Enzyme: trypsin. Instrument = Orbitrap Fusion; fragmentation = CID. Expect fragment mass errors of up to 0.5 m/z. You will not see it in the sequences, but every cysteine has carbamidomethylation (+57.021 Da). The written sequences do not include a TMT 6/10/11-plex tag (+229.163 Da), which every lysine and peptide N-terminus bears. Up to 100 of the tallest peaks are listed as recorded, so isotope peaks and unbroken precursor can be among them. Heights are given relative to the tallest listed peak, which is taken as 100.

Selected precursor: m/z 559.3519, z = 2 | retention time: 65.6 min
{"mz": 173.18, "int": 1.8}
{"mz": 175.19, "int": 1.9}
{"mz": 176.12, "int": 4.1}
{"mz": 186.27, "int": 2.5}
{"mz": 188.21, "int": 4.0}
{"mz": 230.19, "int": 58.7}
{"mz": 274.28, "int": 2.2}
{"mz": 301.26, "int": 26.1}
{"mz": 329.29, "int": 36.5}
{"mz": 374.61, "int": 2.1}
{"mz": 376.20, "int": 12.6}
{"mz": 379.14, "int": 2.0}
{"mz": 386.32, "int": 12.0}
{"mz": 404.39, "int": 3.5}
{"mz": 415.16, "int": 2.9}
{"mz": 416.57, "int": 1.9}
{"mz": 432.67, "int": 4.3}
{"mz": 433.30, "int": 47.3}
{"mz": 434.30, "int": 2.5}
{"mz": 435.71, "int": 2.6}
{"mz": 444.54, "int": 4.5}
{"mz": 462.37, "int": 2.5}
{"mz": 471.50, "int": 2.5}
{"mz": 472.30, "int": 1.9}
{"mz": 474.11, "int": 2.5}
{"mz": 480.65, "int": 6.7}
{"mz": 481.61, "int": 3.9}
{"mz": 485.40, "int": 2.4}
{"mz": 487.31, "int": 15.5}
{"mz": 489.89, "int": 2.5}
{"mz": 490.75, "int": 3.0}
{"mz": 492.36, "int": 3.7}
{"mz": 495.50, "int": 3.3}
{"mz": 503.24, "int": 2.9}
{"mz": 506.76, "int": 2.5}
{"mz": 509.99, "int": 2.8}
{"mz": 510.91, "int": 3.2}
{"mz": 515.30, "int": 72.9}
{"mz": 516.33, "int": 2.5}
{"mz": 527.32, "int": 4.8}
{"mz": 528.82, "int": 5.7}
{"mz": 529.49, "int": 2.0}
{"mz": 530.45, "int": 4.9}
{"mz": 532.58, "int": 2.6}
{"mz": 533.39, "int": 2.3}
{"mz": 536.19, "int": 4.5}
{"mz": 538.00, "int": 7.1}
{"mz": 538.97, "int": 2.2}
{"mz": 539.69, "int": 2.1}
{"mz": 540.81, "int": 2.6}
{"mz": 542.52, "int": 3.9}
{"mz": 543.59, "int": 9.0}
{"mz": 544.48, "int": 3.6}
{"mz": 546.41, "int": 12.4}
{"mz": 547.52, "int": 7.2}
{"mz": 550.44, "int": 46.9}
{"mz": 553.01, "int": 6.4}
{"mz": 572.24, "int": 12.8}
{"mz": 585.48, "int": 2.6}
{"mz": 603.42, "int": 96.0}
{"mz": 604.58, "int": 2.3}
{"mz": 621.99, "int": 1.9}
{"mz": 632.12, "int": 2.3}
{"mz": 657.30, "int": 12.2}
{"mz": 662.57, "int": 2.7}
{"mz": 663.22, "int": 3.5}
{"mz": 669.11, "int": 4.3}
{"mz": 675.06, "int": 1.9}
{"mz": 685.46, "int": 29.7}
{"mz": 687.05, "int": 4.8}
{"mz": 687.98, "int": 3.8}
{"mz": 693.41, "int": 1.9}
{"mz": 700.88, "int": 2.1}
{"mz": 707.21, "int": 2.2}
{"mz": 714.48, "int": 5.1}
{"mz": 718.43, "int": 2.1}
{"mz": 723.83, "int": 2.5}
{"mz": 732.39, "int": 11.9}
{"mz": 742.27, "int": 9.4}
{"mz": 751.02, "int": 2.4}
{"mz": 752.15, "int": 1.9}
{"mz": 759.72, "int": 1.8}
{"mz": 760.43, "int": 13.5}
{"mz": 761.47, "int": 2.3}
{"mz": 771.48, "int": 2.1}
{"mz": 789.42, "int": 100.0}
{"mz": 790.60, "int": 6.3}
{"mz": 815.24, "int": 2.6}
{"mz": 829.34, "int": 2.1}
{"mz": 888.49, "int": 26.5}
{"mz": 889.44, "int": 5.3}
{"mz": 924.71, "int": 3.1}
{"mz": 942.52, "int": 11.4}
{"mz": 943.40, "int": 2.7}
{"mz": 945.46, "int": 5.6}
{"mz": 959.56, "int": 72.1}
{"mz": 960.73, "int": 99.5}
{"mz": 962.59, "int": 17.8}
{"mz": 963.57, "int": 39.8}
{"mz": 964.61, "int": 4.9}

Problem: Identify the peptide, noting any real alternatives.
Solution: VGEGIGK [near certain, 99%]

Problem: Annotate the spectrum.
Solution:
y1: 376.20
y2: 433.30
y3: 546.41
y4: 603.42
y5: 732.39
y6: 789.42
b1: 329.29
b2: 386.32
b3: 515.30
b4: 572.24
b5: 685.46
b6: 742.27
y6-H2O: 771.48
a1: 301.26
a3: 487.31
prec-H2O²⁺: 550.44
y2 M+1: 434.30
b3 M+1: 516.33
y4 M+1: 604.58
y6 M+1: 790.60

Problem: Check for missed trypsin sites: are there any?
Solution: None present.

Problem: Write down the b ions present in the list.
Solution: b1, b2, b3, b4, b5 and b6.

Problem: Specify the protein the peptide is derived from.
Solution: Calcium-transporting ATPase 8 (PAPYR_7813, A0ABQ8UC72), residues 649 to 655; number of other genes with the same peptide: 1.

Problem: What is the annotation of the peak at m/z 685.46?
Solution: You are looking at b5 at m/z 685.46, which corresponds to the first 5 residues (VGEGI), charge 1+.